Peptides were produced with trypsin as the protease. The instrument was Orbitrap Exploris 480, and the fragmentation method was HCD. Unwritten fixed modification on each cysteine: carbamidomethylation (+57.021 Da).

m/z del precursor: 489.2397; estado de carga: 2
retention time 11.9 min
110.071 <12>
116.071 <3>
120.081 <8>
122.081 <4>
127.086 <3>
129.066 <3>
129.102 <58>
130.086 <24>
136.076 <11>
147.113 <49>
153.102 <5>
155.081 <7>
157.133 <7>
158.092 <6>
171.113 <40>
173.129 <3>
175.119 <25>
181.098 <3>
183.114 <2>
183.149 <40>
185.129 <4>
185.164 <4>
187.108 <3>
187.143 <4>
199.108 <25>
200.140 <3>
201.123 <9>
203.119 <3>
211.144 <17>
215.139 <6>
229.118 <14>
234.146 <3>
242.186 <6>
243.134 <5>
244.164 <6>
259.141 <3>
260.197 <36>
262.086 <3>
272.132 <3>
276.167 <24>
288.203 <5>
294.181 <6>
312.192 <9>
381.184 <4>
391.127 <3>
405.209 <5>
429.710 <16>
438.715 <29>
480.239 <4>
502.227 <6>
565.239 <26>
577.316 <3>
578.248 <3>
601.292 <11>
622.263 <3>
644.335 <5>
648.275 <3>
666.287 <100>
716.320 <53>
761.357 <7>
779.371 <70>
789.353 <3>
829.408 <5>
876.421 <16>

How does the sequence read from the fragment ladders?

The uncharged mass of the precursor at m/z 489.2397 (2+) is 976.465 Da.

y series, C-terminal residue first, counted from water plus a proton (19.018):
y1 175.119: +156.101 = R
y2 276.167: +101.048 = T
y3 405.209: +129.042 = E
y4 565.239: +160.030 = C(+57.02)
y5 666.287: +101.048 = T
y6 779.371: +113.084 = L/I
y7 876.421: +97.050 = P
Spacing between the final y ion and MH+: 101.05 = T

b series, read from the N-terminus, starting from a proton (1.007):
b2 199.108: +198.101 = a gap consistent with P + T
b3 312.192: +113.084 = L/I

The peptide matched here is TPLTCETR; its mass is calculated as 976.465 Da. The steps do not tell L from I, so the letters chosen there are not shown by the ladders.

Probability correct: 0.99
Annotated peaks: {"175.119": "y1", "276.167": "y2", "405.209": "y3", "565.239": "y4", "666.287": "y5", "779.371": "y6", "876.421": "y7", "438.715": "y7++", "199.108": "b2", "312.192": "b3", "158.092": "y1-NH3", "259.141": "y2-NH3", "648.275": "y5-H2O", "761.357": "y6-H2O", "381.184": "y6-H2O++", "429.710": "y7-H2O++", "181.098": "b2-H2O", "294.181": "b3-H2O", "171.113": "a2", "183.149": "internal PL-CO", "187.143": "internal LT-CO", "211.144": "internal PL", "215.139": "internal LT", "262.086": "internal TC", "391.127": "internal TCE"}